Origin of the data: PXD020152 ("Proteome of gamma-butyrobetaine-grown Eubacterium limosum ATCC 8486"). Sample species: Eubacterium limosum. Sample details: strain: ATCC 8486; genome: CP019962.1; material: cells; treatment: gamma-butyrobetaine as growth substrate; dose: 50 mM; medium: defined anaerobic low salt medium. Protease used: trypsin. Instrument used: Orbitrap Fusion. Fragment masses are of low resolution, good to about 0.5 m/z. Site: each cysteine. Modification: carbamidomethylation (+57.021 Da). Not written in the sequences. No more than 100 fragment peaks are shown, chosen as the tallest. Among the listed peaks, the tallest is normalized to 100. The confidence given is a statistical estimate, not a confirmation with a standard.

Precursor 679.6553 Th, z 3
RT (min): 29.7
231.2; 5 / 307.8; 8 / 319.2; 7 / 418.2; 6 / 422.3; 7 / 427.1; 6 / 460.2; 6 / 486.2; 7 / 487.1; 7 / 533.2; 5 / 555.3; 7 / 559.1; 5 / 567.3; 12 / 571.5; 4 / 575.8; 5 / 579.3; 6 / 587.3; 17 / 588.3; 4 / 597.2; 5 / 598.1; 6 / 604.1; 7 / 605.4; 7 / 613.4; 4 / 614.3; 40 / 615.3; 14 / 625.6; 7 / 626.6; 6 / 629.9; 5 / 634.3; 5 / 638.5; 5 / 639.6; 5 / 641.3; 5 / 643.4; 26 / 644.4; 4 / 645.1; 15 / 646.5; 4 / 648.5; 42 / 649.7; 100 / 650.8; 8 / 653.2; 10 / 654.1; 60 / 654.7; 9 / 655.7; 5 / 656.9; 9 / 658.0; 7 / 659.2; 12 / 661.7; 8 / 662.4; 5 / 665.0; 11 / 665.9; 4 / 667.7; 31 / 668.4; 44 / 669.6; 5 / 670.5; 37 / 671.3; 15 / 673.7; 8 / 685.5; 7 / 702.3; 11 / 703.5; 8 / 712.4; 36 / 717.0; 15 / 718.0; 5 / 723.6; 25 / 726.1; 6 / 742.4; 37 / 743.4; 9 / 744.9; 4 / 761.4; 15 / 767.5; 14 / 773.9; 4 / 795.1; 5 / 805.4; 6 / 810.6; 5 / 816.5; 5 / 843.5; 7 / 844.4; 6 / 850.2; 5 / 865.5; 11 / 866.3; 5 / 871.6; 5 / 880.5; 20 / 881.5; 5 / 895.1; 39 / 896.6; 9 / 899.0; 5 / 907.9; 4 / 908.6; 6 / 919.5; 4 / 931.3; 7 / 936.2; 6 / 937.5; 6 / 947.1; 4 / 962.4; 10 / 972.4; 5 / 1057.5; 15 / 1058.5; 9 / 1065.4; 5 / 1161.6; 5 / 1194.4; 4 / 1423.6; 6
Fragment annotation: 231.2 is b2, 307.8 is y6++, 319.2 is y3, 418.2 is y4, 422.3 is y9++, 533.2 is b9++, 587.3 is b5, 588.3 is b5 13C, 614.3 is y6, 615.3 is y6 13C, 648.5 is b11++, 668.4 is y13++, 685.5 is y7, 702.3 is b6, 712.4 is b13++, 717.0 is y14-H2O++, 742.4 is y8, 743.4 is y8 13C, 843.5 is y9, 865.5 is b7, 866.3 is b7 13C, 895.1 is y17-H2O++, 972.4 is y10, 1065.4 is b9, 1194.4 is b10, 1423.6 is b13
Top hit: VMDQIDYAEETGAPVVDGK
Certainty: 99%
Other possibilities: none close
PTMs: none
Theoretical neutral mass: 2035.9408 Da
Precursor mass error: +1.6 ppm
Explained intensity: 34%
Cleavages seen: 11 of 18